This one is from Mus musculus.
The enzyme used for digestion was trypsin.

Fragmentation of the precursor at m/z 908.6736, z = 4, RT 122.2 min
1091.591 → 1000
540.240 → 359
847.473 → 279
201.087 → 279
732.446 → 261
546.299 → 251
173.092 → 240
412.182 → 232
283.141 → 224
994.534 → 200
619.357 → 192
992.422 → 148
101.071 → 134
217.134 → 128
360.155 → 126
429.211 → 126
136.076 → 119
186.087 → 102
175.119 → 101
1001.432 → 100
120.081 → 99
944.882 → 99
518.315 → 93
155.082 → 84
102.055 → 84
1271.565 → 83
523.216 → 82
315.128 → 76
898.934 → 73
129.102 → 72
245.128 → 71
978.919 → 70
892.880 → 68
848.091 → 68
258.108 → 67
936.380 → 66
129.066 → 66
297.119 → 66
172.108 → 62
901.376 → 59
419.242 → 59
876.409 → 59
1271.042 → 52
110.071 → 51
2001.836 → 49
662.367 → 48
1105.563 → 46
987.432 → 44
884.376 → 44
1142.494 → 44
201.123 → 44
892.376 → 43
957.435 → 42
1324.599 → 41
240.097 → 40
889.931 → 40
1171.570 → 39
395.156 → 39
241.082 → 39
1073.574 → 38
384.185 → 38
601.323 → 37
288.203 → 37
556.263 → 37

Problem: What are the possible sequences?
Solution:
1. AEEGQYSLNFHNC[Carbamidomethyl]HNSIPGQEQPFDLTVMIR (0.98)

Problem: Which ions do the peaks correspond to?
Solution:
* 175.119 = y1
* 288.203 = y2
* 419.242 = y3
* 518.315 = y4
* 619.357 = y5
* 732.446 = y6
* 847.473 = y7
* 994.534 = y8
* 1091.591 = y9
* 546.299 = y9(2+)
* 201.087 = b2
* 992.422 = b9
* 901.376 = b15(2+)
* 944.882 = b16(2+)
* 2001.836 = b17
* 1001.432 = b17(2+)
* 1142.494 = b20(2+)
* 1271.042 = b22(2+)
* 1073.574 = y9-H2O
* 601.323 = y10-H2O(2+)
* 892.376 = b15-H2O(2+)
* 936.380 = b16-NH3(2+)
* 173.092 = a2
* 155.082 = internal PG
* 186.087 = internal GQ
* 201.123 = internal SL
* 217.134 = internal PF-CO
* 240.097 = internal QE-H2O
* 245.128 = internal PF
* 258.108 = internal QE
* 283.141 = internal PGQ
* 297.119 = internal EGQ-H2O
* 315.128 = internal EGQ
* 360.155 = internal PFD
* 412.182 = internal PGQE
* 540.240 = internal PGQEQ
* 101.071 = immonium Q
* 102.055 = immonium E
* 110.071 = immonium H
* 120.081 = immonium F
* 136.076 = immonium Y
* 892.880 = b15-H2O(2+)+i